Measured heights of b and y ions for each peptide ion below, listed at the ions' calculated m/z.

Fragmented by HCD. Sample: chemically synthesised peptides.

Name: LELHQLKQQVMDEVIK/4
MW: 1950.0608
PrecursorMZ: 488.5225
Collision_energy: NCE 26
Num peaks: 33
147.113 17 y1
243.134 28 b2
247.142 4 b4^2+
260.197 16 y2
311.171 3 b5^2+
359.265 10 y3
367.691 5 y6^2+
373.549 8 b9^3+
406.572 7 b10^3+
488.308 37 y4
488.594 6 b12^3+
493.277 6 b4
495.790 7 b8^2+
532.624 35 y13^3+
559.819 45 b9^2+
570.319 91 y14^3+
602.326 10 b15^3+
603.335 85 y5
609.354 41 b10^2+
613.333 100 y15^3+
621.336 7 b5
665.874 10 y11^2+
674.874 5 b11^2+
729.903 19 y12^2+
732.387 6 b12^2+
734.375 95 y6
796.909 9 b13^2+
798.432 8 y13^2+
833.444 15 y7
846.443 2 b14^2+
862.515 1 b7
961.502 5 y8
1089.561 1 y9

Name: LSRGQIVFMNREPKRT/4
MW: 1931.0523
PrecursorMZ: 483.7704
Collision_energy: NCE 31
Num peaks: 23
120.066 16 y1
201.123 4 b2
251.161 2 y4^2+
271.656 3 b5^2+
276.167 1 y2
328.198 3 b6^2+
393.541 5 y9^3+
426.564 5 y10^3+
450.754 4 y7^2+
477.922 5 b12^3+
501.314 3 y4
510.273 3 b13^3+
516.274 18 y8^2+
516.787 12 b9^2+
542.305 26 b5
577.986 3 y14^3+
589.809 100 y9^2+
606.997 35 y15^3+
639.343 36 y10^2+
655.389 24 b6
695.885 4 y11^2+
716.380 2 b12^2+
754.457 5 b7

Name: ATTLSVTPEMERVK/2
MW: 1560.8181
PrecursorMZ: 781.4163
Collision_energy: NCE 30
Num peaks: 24
147.113 10 y1
173.092 3 b2
274.140 8 b3
387.224 7 b4
402.282 4 y3
444.734 3 y7^2+
474.256 11 b5
495.258 3 y8^2+
573.324 2 b6
588.308 7 y10^2+
644.850 9 y11^2+
662.365 4 y5
674.372 3 b7
695.374 9 y12^2+
708.364 3 b13^2+
888.461 100 y7
989.508 76 y8
1031.508 45 b10
1088.577 33 y9
1160.550 5 b11
1175.609 62 y10
1288.693 9 y11
1316.651 2 b12
1389.741 3 y12

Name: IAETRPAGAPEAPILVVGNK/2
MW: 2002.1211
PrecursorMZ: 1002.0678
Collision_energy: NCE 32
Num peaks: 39
147.113 14 y1
185.128 6 b2
261.156 29 y2
314.171 4 b3
318.177 79 y3
415.219 2 b4
417.246 78 y4
482.764 4 b10^2+
516.314 30 y5
547.285 18 b11^2+
571.320 25 b5
582.804 69 b12^2+
629.398 20 y6
631.330 74 b13^2+
687.872 50 b14^2+
739.410 5 b7
744.414 30 b15^2+
793.949 12 b16^2+
796.431 6 b8
839.535 17 y8
843.483 3 b17^2+
845.486 21 y17^2+
867.468 42 b9
871.994 2 b18^2+
910.007 3 y18^2+
910.572 9 y9
945.526 2 y19^2+
964.521 3 b10
1093.564 37 b11
1164.601 100 b12
1261.654 3 b13
1264.726 2 y13
1374.738 35 b14
1432.816 9 y15
1487.822 31 b15
1586.890 36 b16
1685.958 22 b17
1742.980 11 b18
1857.023 2 b19

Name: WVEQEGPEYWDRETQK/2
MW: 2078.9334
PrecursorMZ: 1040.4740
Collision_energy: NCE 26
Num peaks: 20
275.171 13 y2
286.155 19 b2
376.219 8 y3
415.198 16 b3
543.256 15 b4
661.363 42 y5
672.299 33 b5
729.320 5 b6
776.390 16 y6
833.379 44 y13^2+
897.900 100 y14^2+
947.434 15 y15^2+
955.416 15 b8
962.469 16 y7
967.421 8 b15^2+
1125.532 17 y8
1351.628 23 y10
1408.649 44 y11
1419.585 13 b11
1537.692 7 y12

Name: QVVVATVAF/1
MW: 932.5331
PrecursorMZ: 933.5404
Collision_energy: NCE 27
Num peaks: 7
228.134 57 b2
327.203 100 b3
426.271 70 b4
497.308 57 b5
598.356 86 b6
697.424 35 b7
768.461 26 b8

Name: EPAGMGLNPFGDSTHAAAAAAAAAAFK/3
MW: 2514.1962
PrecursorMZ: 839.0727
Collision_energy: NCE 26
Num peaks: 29
147.113 4 y1
227.103 1 b2
294.181 4 y2
365.218 2 y3
486.202 2 b5
507.293 1 y5
571.309 1 y13^2+
578.330 4 y6
649.367 2 y7
656.307 2 b7
665.349 4 y15^2+
720.404 4 y8
751.373 13 y17^2+
770.350 4 b8
791.441 7 y9
824.908 6 y18^2+
862.478 6 y10
873.434 100 y19^2+
930.455 57 y20^2+
933.515 9 y11
933.926 1 b20^2+
986.997 16 y21^2+
1004.552 8 y12
1015.508 74 y22^2+
1040.481 2 b23^2+
1081.028 6 y23^2+
1109.539 11 y24^2+
1141.611 3 y13
1145.058 11 y25^2+

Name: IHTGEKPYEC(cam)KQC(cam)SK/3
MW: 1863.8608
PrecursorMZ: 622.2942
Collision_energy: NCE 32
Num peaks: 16
147.113 11 y1
251.150 71 b2
352.198 5 b3
394.175 11 y3
405.683 7 y6^2+
522.234 8 y4
600.263 13 y9^2+
650.329 7 y5
664.310 15 y10^2+
757.342 22 y12^2+
807.866 100 y13^2+
810.360 15 y6
876.396 6 y14^2+
939.402 12 y7
1102.466 8 y8
1199.518 42 y9

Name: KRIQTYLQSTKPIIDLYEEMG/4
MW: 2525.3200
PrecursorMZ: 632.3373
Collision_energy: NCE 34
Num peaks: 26
207.080 100 y2
285.203 5 b2
336.122 3 y3
395.732 8 b6^2+
452.274 13 b7^2+
482.281 3 b12^3+
516.303 16 b8^2+
519.975 4 b13^3+
526.346 4 b4
557.670 9 b14^3+
559.819 5 b9^2+
596.012 49 b15^3+
627.394 3 b5
633.707 30 b16^3+
674.391 12 b11^2+
722.917 5 b12^2+
779.459 13 b13^2+
790.457 13 b6
836.001 14 b14^2+
893.515 72 b15^2+
903.541 12 b7
950.057 81 b16^2+
1031.588 27 b17^2+
1031.600 27 b8
1096.110 9 b18^2+
1219.679 3 b10

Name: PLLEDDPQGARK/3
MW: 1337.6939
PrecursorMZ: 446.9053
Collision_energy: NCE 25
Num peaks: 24
147.113 1 y1
211.144 18 b2
216.140 2 y4^2+
280.169 1 y5^2+
303.214 1 y2
324.228 6 b3
328.696 100 y6^2+
374.251 2 y3
386.209 7 y7^2+
431.272 29 y4
443.723 6 y8^2+
453.271 5 b4
508.244 15 y9^2+
559.331 10 y5
564.786 69 y10^2+
568.298 7 b5
596.801 1 b11^2+
621.328 29 y11^2+
656.384 17 y6
683.325 45 b6
771.411 2 y7
780.377 1 b7
886.438 4 y8
1015.480 3 y9

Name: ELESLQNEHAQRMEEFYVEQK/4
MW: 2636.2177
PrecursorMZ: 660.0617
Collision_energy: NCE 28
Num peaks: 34
147.113 7 y1
243.134 17 b2
252.145 1 y4^2+
275.171 11 y2
333.676 1 y5^2+
372.177 2 b3
404.214 5 y3
407.211 1 y6^2+
503.282 6 y4
565.603 3 y13^3+
565.930 4 b14^3+
608.618 4 y14^3+
608.944 2 b15^3+
646.632 27 y15^3+
666.346 4 y5
679.824 3 y10^2+
689.318 41 y16^3+
727.013 41 y17^3+
743.853 5 y11^2+
745.344 1 b18^3+
756.023 100 y18^3+
779.372 8 y12^2+
788.358 2 b19^3+
799.038 57 y19^3+
813.414 3 y6
836.732 4 y20^3+
847.901 8 y13^2+
848.391 8 b14^2+
912.423 3 y14^2+
912.913 4 b15^2+
942.457 2 y7
969.444 8 y15^2+
1033.473 5 y16^2+
1090.016 1 y17^2+

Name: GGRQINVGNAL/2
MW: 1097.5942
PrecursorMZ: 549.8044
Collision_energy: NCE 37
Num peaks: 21
115.050 3 b2
132.102 32 y1
203.139 38 y2
256.651 1 b5^2+
271.151 18 b3
313.672 10 b6^2+
317.182 2 y3
363.206 8 b7^2+
374.203 3 y4
391.717 6 b8^2+
399.210 18 b4
448.738 3 b9^2+
473.272 1 y5
484.257 13 b10^2+
492.783 2 y9^2+
512.294 28 b5
626.337 100 b6
725.405 35 b7
782.427 61 b8
896.470 60 b9
967.507 11 b10